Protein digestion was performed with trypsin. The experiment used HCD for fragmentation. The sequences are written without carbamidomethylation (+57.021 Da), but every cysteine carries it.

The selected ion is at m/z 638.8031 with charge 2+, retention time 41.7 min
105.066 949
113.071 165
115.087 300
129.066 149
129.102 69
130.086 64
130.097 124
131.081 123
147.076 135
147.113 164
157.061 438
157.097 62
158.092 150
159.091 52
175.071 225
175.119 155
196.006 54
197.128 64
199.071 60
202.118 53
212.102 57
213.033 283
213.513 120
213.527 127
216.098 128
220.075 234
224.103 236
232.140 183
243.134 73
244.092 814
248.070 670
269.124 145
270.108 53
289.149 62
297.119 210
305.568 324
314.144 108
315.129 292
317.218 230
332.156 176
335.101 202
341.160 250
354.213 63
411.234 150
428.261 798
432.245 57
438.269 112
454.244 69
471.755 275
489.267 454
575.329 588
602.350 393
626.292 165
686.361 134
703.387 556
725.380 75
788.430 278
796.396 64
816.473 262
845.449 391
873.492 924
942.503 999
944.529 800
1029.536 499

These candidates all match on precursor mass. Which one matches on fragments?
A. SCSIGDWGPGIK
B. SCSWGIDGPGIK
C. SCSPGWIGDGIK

Candidate C, SCSPGWIGDGIK.

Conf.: 0.99
Peak assignments: y1 at 147.113, y3 at 317.218, y4 at 432.245, y5 at 489.267, y6 at 602.350, y7 at 788.430, y8 at 845.449, y9 at 942.503, y9++ at 471.755, y10 at 1029.536, b2 at 248.070, b3 at 335.101, y1-H2O at 129.102, y1-NH3 at 130.086, a2 at 220.075, internal PGW at 341.160, internal PGWI at 454.244, internal PGWIGD at 626.292, W immonium at 159.091